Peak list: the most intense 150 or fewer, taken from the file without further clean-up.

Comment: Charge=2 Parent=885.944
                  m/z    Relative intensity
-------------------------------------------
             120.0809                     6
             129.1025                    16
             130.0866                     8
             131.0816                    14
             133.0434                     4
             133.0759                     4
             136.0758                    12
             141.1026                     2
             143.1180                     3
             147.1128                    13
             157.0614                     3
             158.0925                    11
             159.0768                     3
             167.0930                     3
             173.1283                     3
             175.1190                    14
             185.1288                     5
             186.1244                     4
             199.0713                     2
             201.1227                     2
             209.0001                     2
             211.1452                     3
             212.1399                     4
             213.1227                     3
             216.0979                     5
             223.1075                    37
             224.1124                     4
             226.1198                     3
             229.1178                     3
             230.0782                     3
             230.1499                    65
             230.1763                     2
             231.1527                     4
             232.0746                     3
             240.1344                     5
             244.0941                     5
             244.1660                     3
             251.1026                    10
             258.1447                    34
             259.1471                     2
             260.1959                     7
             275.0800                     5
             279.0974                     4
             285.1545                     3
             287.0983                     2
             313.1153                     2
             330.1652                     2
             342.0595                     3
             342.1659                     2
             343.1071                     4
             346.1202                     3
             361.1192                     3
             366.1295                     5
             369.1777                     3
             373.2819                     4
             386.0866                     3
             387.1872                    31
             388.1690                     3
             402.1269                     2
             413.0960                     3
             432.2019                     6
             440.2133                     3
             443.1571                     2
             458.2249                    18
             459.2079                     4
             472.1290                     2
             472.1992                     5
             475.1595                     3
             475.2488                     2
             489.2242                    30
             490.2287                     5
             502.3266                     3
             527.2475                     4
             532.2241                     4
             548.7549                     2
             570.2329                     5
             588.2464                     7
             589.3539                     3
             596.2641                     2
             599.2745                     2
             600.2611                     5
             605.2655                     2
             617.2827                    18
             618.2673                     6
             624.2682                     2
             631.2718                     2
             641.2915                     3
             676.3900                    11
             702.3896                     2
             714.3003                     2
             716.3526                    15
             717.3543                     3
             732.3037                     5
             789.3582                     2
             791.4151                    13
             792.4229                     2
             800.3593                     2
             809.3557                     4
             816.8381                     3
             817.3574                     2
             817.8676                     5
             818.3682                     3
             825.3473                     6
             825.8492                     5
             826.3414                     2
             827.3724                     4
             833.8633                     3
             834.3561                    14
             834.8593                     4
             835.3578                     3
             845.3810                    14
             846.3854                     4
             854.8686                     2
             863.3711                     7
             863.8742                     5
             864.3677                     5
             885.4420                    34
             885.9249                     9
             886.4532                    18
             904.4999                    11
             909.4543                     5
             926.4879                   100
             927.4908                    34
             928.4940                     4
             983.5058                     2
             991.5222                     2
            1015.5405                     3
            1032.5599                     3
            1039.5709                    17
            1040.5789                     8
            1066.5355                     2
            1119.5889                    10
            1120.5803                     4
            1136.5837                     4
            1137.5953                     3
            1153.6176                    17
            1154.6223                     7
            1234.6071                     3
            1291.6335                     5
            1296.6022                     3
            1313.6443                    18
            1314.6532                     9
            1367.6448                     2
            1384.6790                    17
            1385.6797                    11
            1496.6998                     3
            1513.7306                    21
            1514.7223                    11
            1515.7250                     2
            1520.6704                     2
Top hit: (+57.02)-TVEAC(+57.02)NLPIVQGPC(+57.02)R
Confidence in the match: 80%
Observed mass: 1769.873 Da
Fragment matches:
a1: 131.08
imm. C(cam): 133.04
y1-NH3: 158.09
b1: 159.08
y1: 175.12
VE-CO internal: 201.12
LP internal: 211.15
VE internal: 229.12
a2: 230.15
a2 13C: 231.15
AC(+57.02) internal: 232.07
b2-H2O: 240.13
b2: 258.14
b2 13C: 259.15
C(+57.02)N internal: 275.08
VQG internal: 285.15
EAC(+57.02)-H2O internal: 343.11
AC(+57.02)N internal: 346.12
EAC(+57.02) internal: 361.12
b3-H2O: 369.18
b3: 387.19
y3: 432.20
b4-H2O: 440.21
b4: 458.22
y4-NH3: 472.20
EAC(+57.02)N internal: 475.16
y4: 489.22
y4 13C: 490.23
y5-NH3: 600.26
y5: 617.28
y6: 716.35
y6 13C: 717.35
b6: 732.30
b7-H2O: 827.37
b7: 845.38
b7 13C: 846.39
y8-NH3: 909.45
y8: 926.49
y8 13C: 927.49
y8 13C2: 928.49
y9: 1039.57
y9 13C: 1040.58
b10-H2O: 1136.58
b10-H2O 13C: 1137.60
y10: 1153.62
y10 13C: 1154.62
y11: 1313.64
y11 13C: 1314.65
y12-NH3: 1367.64
y12: 1384.68
y12 13C: 1385.68
y13-NH3: 1496.70
y13: 1513.73
y13 13C: 1514.72
y13 13C2: 1515.73

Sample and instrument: The digest was prepared with trypsin. Spectra were recorded on Q Exactive HF using HCD fragmentation.